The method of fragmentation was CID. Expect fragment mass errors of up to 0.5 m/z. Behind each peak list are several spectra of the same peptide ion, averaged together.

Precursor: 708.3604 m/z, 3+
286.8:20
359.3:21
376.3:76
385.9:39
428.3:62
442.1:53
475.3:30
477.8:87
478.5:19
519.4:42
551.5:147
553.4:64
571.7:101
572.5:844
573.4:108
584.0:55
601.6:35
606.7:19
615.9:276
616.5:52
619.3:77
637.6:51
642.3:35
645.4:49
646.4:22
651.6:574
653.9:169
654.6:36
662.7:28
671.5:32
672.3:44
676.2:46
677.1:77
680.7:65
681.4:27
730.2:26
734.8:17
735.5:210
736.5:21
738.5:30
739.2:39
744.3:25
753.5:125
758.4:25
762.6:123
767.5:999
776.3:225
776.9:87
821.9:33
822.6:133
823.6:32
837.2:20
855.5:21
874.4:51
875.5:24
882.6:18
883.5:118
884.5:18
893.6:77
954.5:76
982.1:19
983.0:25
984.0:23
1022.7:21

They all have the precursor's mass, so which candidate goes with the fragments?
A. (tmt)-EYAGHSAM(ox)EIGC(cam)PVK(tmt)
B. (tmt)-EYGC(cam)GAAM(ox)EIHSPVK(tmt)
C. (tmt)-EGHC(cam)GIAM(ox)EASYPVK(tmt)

(C)

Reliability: confident
Interpreted peaks:
376.3,y1
572.5,y3
735.5,y4
822.6,y5
893.6,y6
1022.7,y7
553.4,b3
883.5,b6
954.5,b7
477.8,b7++
551.5,b8++
615.9,b9++
651.6,b10++
776.3,b12++
767.5,b12-H2O++
573.4,y3 iso1
736.5,y4 iso1
823.6,y5 iso1
884.5,b6 iso1